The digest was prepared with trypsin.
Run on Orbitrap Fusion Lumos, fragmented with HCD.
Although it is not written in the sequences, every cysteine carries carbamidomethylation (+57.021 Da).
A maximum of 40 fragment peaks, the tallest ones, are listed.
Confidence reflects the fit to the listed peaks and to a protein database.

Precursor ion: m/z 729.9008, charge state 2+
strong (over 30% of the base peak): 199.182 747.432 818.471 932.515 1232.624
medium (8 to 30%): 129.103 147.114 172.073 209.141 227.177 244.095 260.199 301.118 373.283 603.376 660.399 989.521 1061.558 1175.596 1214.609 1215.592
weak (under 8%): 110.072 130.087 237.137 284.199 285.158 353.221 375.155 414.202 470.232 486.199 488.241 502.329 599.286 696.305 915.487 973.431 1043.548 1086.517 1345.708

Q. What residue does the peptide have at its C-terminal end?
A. K, lysine.

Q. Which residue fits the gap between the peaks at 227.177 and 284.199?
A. With a residue mass of 57.021, glycine (G) matches the gap of 57.022.

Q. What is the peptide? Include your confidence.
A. IIGNENASGTEILK (prob. 99%)

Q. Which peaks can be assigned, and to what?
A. {"129.10": "y1-18", "130.09": "y1-17", "147.11": "y1", "172.07": "int. GN", "199.18": "a2", "227.18": "b2", "244.10": "int. NE", "260.20": "y2", "284.20": "b3", "285.16": "int. IGN", "301.12": "int. GNE", "373.28": "y3", "375.16": "int. SGTE", "414.20": "int. IGNE", "502.33": "y4", "603.38": "y5", "660.40": "y6", "747.43": "y7", "818.47": "y8", "915.49": "y9-17", "932.52": "y9", "1043.55": "y10-18", "1061.56": "y10", "1086.52": "b11", "1175.60": "y11", "1214.61": "y12-18", "1215.59": "y12-17", "1232.62": "y12", "1345.71": "y13"}